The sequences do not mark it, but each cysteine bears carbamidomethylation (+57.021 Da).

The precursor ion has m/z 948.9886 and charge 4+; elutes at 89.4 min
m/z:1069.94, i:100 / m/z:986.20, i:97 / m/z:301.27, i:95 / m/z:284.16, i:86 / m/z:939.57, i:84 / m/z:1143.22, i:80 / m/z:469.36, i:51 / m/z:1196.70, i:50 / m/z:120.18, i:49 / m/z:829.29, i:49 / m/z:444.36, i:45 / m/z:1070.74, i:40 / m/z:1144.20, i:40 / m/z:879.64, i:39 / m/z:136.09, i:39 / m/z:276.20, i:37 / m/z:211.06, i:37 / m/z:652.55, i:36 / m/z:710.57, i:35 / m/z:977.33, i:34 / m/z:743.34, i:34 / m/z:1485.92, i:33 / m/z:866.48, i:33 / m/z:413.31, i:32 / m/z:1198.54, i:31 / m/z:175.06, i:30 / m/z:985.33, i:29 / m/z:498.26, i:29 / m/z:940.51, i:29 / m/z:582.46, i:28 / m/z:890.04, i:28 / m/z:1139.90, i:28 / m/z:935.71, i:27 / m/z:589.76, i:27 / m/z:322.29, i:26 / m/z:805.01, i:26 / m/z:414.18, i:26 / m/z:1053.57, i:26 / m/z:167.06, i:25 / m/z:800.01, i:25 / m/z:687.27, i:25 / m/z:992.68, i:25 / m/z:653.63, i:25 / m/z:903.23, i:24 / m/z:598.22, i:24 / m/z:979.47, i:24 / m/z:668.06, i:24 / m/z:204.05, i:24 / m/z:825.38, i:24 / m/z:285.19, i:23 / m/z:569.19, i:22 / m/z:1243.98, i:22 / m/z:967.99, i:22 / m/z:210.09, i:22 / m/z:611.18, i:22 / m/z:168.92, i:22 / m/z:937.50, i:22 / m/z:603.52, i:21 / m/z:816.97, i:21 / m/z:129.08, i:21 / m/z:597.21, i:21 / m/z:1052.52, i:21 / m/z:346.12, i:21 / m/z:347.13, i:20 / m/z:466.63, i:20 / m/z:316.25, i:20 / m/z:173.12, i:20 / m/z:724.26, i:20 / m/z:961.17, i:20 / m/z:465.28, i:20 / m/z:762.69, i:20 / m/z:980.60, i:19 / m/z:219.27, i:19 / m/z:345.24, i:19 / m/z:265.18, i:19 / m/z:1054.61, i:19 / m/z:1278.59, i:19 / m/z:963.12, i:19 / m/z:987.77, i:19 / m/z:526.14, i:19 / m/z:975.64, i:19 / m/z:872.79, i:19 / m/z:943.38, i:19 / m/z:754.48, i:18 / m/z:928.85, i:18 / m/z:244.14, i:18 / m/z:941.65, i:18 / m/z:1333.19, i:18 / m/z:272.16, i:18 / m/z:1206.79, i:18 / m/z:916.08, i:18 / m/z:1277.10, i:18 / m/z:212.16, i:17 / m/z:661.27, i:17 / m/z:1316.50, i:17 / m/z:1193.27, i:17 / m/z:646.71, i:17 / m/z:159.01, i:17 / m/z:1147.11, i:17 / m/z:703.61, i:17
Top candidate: YSLTYIYTGLSKHVEDVPAFQALGSLNDLQFFR
Match confidence: confident, 99%
Modified residues: none | Theoretical neutral mass: 3791.9199 Da | Mass error: +1.4 ppm | From protein: Zinc-alpha-2-glycoprotein (AZGP1, P25311) | Location: 28-60 | Neutral mass: 3791.925 Da | Order not shown by the fragments: Y1-T4, Y5-A19, Q21-L23, G24-S25
Assigned peaks:
  120.18 imm(F)
  136.09 imm(Y)
  175.06 y1
  322.29 y2
  413.31 y6^2
  465.28 b4
  469.36 y3
  597.21 y4
  710.57 y5
  762.69 b20^3
  825.38 y6
  866.48 b23^3
  939.57 y7
  940.51 y7+i
  1052.52 y8
  1069.94 b19^2
  1143.22 b20^2
  1196.70 y10

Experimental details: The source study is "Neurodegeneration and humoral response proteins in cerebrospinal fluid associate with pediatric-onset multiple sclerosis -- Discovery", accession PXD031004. Organism: Homo sapiens. The sample: material: cerebrospinal fluid; time: first demyelinating attack. Digestion of the proteins employed trypsin. The peptides were measured on Orbitrap Fusion. Expect fragment mass errors of up to 0.5 m/z.